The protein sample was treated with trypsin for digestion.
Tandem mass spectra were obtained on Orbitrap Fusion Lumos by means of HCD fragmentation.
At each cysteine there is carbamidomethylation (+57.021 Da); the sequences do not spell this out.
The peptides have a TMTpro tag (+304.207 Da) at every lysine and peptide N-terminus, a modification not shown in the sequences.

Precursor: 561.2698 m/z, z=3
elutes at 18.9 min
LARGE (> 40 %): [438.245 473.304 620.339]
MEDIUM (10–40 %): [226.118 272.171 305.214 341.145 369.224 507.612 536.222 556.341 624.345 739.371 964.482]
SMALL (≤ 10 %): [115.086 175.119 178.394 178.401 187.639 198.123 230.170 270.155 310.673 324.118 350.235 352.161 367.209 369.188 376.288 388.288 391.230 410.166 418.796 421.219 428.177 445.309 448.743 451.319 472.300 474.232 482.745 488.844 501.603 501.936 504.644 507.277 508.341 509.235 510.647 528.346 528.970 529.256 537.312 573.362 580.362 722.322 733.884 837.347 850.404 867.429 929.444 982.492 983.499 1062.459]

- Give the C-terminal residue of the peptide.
  Arginine, R.

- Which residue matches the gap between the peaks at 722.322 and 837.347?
  A gap of 115.025 fits aspartate (D), residue mass 115.027.

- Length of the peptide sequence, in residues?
  A total of 12 residues.

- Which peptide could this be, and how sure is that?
  PAM(ox)PQDSVPS(ph)PR
Est. probability: 99%

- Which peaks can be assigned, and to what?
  {"473.304": "b2", "620.339": "b3", "438.245": "y4-H3PO4", "272.171": "y2", "739.371": "y7-H3PO4", "964.482": "y9-H3PO4", "624.345": "y6-H3PO4", "556.341": "b3-CH4SO", "226.118": "int. PQ", "341.145": "int. PQD", "305.214": "tag ion", "536.222": "y4", "482.745": "y9-H3PO4²⁺", "837.347": "y7", "445.309": "a2", "1062.459": "y9", "175.119": "y1", "867.429": "y8-H3PO4", "428.177": "int. PQDS", "198.123": "int. PQ-CO", "722.322": "y6", "537.312": "y5-H3PO4"}

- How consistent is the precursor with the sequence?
  Against the calculated m/z of 561.2695, the error is +0.5 ppm.

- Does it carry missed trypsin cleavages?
  Zero missed sites.

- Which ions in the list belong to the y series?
  y1, y2, y4, y6, y7 and y9.

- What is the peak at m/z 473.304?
  At m/z 473.304: b2, corresponding to the first 2 residues (PA), charge 1+.